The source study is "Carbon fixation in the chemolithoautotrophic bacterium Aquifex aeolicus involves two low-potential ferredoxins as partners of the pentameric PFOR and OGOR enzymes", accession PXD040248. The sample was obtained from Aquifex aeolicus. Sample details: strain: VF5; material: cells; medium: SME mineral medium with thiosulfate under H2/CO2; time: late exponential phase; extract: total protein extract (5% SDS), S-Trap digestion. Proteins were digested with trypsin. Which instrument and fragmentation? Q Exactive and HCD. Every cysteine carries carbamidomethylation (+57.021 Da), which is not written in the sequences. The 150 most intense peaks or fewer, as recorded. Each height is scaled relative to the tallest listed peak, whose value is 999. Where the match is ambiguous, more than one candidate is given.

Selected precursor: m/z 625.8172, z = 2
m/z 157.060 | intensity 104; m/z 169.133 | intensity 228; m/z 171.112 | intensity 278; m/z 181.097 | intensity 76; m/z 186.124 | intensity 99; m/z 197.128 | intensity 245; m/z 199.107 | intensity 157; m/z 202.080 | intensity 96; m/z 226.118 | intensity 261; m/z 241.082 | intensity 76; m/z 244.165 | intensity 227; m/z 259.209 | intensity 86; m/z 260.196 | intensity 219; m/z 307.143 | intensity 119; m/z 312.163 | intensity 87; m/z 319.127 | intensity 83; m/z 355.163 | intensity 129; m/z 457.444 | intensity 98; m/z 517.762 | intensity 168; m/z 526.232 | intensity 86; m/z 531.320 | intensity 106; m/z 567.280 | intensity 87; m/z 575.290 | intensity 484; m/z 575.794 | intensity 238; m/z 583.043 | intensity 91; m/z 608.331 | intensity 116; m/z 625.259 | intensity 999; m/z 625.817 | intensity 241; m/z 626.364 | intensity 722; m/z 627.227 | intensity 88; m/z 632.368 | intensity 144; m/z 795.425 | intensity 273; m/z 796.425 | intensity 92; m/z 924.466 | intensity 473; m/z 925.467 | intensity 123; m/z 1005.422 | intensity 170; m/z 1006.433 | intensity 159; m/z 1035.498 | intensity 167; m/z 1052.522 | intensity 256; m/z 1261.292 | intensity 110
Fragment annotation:
  260.196 y2
  531.320 y5
  632.368 y6
  795.425 y7
  924.466 y8
  1052.522 y9
  575.290 y10(2+)
  199.107 b2
  1035.498 y9-17
  517.762 y9-18(2+)
  181.097 b2-18
  171.112 a2
  625.817 p(2+)
  226.118 int(PQ)
  355.163 int(PQE)
  575.794 y10(2+) M+1
  796.425 y7 M+1
  925.467 y8 M+1
Best hit: TPQEYTAEAIK (0.99)
PTMs: none | Elemental formula: C55H87N13O20 | Share of listed intensity explained: 48% | Bond coverage: 7 of 10 | Protein match: Type 2 topoisomerase subunit B (gyrB, O67137) | Residues whose order the peaks leave open: A7-A9, I10-K11